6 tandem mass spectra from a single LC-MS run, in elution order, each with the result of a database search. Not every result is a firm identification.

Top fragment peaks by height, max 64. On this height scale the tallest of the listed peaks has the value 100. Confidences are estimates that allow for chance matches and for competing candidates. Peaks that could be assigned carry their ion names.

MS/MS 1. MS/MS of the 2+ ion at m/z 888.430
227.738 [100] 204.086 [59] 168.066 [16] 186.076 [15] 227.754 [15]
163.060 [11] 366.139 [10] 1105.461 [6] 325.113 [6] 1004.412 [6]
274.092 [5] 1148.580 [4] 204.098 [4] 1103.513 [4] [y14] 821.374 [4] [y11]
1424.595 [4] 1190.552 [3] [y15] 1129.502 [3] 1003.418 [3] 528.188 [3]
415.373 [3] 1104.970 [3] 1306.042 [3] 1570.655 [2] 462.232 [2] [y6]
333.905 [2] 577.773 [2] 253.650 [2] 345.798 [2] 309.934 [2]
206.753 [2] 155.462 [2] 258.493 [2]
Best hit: KESQLSGPQSSGGASGGGGK (confidence 60%)

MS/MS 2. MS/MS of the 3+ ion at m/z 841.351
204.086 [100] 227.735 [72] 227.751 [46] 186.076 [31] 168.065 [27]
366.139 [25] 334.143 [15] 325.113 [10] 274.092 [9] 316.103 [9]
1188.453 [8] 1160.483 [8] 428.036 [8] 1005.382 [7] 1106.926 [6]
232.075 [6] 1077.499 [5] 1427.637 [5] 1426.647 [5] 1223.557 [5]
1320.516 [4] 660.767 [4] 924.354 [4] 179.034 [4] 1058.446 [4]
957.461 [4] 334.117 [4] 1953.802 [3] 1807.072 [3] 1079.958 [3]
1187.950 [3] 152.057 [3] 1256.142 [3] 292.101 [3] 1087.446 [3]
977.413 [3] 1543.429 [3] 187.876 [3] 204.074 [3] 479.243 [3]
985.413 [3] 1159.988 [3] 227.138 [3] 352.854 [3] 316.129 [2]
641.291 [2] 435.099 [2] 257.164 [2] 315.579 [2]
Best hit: unidentified

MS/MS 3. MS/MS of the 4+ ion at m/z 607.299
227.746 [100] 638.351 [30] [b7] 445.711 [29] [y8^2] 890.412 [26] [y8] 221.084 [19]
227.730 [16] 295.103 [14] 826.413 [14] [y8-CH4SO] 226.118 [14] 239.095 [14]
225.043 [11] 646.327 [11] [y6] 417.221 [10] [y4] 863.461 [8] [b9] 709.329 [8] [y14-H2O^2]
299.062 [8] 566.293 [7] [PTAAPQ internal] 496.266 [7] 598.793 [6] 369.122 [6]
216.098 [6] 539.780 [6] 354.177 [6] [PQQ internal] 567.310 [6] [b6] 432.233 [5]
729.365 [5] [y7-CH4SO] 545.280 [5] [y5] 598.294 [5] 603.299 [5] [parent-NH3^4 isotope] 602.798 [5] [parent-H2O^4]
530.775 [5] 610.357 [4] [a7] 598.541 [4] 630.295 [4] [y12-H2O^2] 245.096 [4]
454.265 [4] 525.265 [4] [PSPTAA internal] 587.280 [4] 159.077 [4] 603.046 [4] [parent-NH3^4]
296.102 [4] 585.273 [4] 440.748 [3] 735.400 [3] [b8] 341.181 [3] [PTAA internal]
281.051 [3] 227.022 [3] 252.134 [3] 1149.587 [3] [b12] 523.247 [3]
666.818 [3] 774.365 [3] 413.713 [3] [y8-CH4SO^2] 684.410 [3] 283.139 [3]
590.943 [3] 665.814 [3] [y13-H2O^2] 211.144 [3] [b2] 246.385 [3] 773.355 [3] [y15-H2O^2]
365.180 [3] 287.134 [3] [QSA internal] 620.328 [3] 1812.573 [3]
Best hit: LPSPTAAPQQSASQATPM(+15.99)TQGQGR (confidence 90%)

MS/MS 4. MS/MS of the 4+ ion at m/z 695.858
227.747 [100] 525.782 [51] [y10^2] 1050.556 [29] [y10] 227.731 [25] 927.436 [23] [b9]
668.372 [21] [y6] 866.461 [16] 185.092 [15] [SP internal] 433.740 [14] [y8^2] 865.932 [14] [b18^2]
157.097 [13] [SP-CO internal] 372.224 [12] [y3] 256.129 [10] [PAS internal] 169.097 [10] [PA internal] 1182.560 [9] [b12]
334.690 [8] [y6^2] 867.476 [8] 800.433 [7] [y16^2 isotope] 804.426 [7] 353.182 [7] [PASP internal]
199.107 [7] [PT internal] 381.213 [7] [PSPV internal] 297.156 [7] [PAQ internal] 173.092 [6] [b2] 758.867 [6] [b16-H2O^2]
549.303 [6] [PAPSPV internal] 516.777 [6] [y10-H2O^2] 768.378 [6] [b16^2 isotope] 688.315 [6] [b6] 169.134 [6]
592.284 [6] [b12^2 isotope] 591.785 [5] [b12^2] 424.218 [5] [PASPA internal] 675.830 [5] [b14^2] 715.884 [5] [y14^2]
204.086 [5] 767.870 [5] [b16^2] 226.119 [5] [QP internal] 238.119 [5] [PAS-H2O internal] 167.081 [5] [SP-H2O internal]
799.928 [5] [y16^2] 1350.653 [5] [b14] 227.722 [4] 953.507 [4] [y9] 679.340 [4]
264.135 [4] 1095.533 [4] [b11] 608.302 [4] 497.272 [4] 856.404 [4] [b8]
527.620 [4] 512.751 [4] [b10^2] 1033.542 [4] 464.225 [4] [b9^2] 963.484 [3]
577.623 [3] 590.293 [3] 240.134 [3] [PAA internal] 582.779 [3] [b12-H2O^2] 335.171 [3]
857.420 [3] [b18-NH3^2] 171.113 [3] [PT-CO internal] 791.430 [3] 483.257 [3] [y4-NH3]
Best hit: TAEEKEPAAPASPAPSPVPSPTPAQPQK (confidence 99%)

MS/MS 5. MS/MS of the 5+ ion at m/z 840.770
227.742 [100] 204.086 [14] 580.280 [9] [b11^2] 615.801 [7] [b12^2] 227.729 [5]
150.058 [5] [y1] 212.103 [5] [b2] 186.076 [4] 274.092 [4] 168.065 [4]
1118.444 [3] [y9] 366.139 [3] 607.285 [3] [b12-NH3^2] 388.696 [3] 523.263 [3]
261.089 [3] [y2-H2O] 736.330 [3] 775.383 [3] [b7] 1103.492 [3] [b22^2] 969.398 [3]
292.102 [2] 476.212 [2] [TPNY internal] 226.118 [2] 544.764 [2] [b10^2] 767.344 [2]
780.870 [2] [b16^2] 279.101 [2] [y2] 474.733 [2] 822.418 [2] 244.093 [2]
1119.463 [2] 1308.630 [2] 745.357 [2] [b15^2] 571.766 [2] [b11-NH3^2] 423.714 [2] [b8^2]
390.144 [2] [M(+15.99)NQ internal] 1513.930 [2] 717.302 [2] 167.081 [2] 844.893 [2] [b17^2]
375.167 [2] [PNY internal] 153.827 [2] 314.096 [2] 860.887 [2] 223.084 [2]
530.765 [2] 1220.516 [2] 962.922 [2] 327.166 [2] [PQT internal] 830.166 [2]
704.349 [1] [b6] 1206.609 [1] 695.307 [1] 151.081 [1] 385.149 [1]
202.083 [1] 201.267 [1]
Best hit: NPHVQQAAQNAAMGAAQGAM(+15.99)NQPQTQYSATPNYTYSNEM (confidence 85%)

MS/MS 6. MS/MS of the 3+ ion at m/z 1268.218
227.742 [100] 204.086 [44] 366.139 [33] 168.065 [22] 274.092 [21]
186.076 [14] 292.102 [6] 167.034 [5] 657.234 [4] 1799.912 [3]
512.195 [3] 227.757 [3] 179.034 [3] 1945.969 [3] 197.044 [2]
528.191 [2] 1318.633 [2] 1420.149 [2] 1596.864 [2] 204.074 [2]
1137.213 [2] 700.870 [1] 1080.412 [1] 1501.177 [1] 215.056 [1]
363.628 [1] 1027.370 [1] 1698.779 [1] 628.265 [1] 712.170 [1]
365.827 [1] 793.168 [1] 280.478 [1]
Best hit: not identified

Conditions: Proteins were proteolysed with trypsin. The fragments were produced by HCD.